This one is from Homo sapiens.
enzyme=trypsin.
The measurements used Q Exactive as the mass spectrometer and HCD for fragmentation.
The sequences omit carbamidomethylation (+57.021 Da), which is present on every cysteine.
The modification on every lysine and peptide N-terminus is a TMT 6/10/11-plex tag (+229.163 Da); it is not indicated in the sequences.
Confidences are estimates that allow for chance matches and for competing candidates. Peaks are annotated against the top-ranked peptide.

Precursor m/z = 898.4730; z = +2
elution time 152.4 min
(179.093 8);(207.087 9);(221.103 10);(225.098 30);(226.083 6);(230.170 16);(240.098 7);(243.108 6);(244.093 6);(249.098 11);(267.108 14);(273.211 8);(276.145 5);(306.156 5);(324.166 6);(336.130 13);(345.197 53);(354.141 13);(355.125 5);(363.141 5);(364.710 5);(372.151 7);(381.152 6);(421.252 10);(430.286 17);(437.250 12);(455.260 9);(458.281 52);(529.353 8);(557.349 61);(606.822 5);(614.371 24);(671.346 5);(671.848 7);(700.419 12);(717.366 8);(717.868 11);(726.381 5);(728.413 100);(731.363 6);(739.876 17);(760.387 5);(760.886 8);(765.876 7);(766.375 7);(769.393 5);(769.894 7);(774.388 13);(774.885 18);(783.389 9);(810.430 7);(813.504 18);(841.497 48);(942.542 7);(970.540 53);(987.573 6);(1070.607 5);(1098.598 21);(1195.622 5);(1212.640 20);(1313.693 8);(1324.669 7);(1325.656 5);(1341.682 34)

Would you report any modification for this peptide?
No, none to report.

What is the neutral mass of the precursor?
Neutral mass: 1794.931 Da; formula: (m/z − 1.00728) × 2.

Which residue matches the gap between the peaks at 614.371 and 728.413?
They sit 114.042 apart, and that matches asparagine (N) (residue mass 114.043).

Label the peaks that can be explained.
455.260 y4
726.381 y13^2
345.197 b1 +D
458.281 b2 +L
557.349 b3 +V
614.371 b4 +G
728.413 b5 +N
841.497 b6 +I
970.540 b7 +E
1098.598 b8 +Q
1212.640 b9 +N
1341.682 b10 +E
739.876 b11^2 +H
783.389 b12^2 +S
437.250 y4-H2O
717.366 y13-H2O^2
717.868 y13-NH3^2
1195.622 b9-NH3
1324.669 b10-NH3
731.363 b11-NH3^2
774.388 b12-H2O^2
774.885 b12-NH3^2
430.286 a2
529.353 a3
700.419 a5
813.504 a6
942.542 a7
1070.607 a8
1313.693 a10
207.087 internal-HS-H2O
225.098 internal-HS
226.083 internal-NE-H2O
243.108 internal-QN
244.093 internal-NE
249.098 internal-EH-H2O
267.108 internal-EH
306.156 internal-HSV-H2O
324.166 internal-HSV
336.130 internal-EHS-H2O
354.141 internal-EHS
363.141 internal-NEH-H2O
372.151 internal-EQN
381.152 internal-NEH
230.170 cleaved tag

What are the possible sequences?
DLVGNIEQNEHSVI (0.99)

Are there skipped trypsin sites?
Zero missed sites.

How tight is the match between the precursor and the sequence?
0.0 ppm, based on a calculated m/z of 898.4730.